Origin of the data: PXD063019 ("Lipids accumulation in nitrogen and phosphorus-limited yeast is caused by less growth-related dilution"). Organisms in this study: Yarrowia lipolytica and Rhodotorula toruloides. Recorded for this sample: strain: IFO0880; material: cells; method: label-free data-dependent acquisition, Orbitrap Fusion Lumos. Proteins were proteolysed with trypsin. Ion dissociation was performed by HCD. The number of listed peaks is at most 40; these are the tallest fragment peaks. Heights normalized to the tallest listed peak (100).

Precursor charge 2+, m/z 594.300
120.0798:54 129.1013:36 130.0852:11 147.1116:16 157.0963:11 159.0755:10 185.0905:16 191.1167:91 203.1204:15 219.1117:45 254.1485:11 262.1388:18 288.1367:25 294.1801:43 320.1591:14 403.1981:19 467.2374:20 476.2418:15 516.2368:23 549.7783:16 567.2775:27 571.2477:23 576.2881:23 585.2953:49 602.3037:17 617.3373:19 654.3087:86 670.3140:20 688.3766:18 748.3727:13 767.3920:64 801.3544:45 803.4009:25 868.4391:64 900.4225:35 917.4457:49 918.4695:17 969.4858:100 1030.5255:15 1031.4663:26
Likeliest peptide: AFTTLSSADFK (confidence 99%)
Mods: none; Elemental formula: C54H82N12O18; Calculated mass: 1186.5870 Da; Bond coverage: 7 of 10; Residues whose order the peaks leave open: A1-F2, S7-D9
Interpreted peaks: {"147.1116": "y1", "294.1801": "y2", "567.2775": "y5", "654.3087": "y6", "767.3920": "y7", "868.4391": "y8", "969.4858": "y9", "219.1117": "b2", "320.1591": "b3", "129.1013": "y1-H2O", "130.0852": "y1-NH3", "476.2418": "y9-H2O 2+", "549.7783": "y10-H2O 2+", "403.1981": "b4-H2O", "191.1167": "a2", "585.2953": "prec-H2O 2+", "159.0755": "internal SA", "120.0798": "Imm-F"}